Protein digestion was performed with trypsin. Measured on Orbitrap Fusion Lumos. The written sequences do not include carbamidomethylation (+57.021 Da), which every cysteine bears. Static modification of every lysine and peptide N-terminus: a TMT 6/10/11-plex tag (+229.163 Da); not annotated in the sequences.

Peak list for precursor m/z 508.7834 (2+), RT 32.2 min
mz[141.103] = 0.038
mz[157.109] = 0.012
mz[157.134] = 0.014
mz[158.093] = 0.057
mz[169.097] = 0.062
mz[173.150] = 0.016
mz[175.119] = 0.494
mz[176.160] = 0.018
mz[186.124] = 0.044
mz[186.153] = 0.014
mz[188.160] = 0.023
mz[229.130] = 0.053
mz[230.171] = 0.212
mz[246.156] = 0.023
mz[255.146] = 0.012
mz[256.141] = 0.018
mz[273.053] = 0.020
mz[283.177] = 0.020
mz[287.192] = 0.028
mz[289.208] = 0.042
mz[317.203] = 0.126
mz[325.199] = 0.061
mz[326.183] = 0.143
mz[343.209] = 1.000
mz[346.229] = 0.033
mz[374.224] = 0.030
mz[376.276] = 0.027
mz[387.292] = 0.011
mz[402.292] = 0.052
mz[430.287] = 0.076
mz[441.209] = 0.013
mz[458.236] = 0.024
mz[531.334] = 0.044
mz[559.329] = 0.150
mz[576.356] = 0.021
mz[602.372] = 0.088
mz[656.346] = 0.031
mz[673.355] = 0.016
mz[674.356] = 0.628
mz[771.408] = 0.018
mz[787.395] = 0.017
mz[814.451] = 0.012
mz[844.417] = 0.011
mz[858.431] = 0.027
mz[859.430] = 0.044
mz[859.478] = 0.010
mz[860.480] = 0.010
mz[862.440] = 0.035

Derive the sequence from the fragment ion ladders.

For the precursor at m/z 508.7834 in charge state 2+, the neutral mass is 1015.552 Da.

Here is the y series, read from the C-terminus and starting from water plus a proton (19.018):
y1 175.119: +156.101 = R
y2 246.156: +71.037 = A
y3 343.209: +97.053 = P
y4 458.236: +115.027 = D
From: last y ion; to: whole peptide (MH+); difference: 558.32 = a gap of unknown composition

From the N-terminus, the b series, with one proton (1.007) as its origin:
b1 317.203: +316.196 = S with the terminal +229.16
b2 430.287: +113.084 = L/I
b3 559.329: +129.042 = E
b4 674.356: +115.027 = D
b5 771.408: +97.052 = P
What is left from the last b ion to MH+ less water: 227.14 = perhaps A + R, or L/I + N, or Q + V (order unknown)

The peptide that matches is SIEDPAR, with a calculated mass of 1015.550 Da. The mass differences alone cannot distinguish L from I.

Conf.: high
Peak annotations: 175.119 [y(1)], 246.156 [y(2)], 343.209 [y(3)], 458.236 [y(4)], 317.203 [b(1)], 430.287 [b(2)], 559.329 [b(3)], 674.356 [b(4)], 771.408 [b(5)], 157.109 [y(1)-18], 158.093 [y(1)-17], 229.130 [y(2)-17], 325.199 [y(3)-18], 326.183 [y(3)-17], 441.209 [y(4)-17], 656.346 [b(4)-18], 289.208 [a(1)], 402.292 [a(2)], 531.334 [a(3)], 141.103 [int PA-28], 169.097 [int PA], 230.171 [intact tag]